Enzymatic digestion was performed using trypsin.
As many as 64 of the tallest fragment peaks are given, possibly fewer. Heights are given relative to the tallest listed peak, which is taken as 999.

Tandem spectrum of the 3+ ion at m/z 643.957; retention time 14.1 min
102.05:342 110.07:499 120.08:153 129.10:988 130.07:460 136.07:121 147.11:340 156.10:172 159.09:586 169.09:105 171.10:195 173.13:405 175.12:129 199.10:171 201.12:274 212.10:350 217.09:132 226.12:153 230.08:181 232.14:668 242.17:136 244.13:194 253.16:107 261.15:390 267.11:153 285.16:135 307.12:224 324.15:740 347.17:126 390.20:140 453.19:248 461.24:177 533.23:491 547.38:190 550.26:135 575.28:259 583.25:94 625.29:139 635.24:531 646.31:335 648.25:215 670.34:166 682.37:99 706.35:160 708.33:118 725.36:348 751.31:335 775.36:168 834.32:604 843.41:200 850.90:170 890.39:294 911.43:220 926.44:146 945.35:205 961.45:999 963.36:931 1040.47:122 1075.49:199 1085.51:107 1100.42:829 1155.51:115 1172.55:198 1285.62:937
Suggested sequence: NDIRPEWEDEANAEGGK
How sure: 99%
Calculated monoisotopic mass: 1928.8500 Da | Bond coverage: 10 of 16 | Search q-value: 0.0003 | Stretches of unproven order: N1-D2, I3-E6, G15-K17
Assignments: y_3 at 261.15, y_4 at 390.20, y_5 at 461.24, y_6 at 575.28, y_7 at 646.31, y_8 at 775.36, y_9 at 890.39, y_15^2 at 850.90, b_6 at 725.36, b_7 at 911.43, b_8 at 1040.47, b_9 at 1155.51, y_3-NH3 at 244.13, b_6-NH3 at 708.33, E immonium at 102.05, W immonium at 159.09